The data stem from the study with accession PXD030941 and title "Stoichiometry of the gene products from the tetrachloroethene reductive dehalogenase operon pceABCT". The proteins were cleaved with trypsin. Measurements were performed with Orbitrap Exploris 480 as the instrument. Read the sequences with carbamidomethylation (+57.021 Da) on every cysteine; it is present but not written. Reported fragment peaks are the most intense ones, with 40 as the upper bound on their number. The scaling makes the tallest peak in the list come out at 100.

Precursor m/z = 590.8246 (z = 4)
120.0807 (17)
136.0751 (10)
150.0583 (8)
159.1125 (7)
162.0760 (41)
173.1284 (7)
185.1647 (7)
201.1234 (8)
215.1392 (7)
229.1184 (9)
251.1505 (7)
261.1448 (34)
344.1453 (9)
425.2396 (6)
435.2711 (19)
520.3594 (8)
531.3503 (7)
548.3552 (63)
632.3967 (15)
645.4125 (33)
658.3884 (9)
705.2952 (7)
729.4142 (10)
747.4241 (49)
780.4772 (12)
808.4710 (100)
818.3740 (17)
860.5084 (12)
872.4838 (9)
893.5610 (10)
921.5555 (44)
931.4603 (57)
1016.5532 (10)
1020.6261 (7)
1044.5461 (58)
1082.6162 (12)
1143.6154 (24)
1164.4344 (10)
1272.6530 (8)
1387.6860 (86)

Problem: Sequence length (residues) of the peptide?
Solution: 21 residues.

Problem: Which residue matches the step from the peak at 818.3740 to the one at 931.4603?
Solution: The residue matching the gap of 113.0863 is leucine or isoleucine (L/I), residue mass 113.0841.

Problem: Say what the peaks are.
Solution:
531.3503  y5
632.3967  y6
747.4241  y7
860.5084  y8
705.2952  b6
818.3740  b7
931.4603  b8
1044.5461  b9
1143.6154  b10
1272.6530  b11
1387.6860  b12
729.4142  y7-18
344.1453  b6-18^2+
159.1125  a2
1016.5532  a9
201.1234  int(VE-28)
215.1392  int(LT)
229.1184  int(VE)
251.1505  int(HI)

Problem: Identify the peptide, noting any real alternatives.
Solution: SVEDHHILIVEDIIDTGLTLK (0.99)

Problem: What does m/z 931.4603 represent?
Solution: That peak, m/z 931.4603, is b8: the first 8 residues (SVEDHHIL), charge 1+.

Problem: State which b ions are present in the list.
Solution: b6, b7, b8, b9, b10, b11 and b12.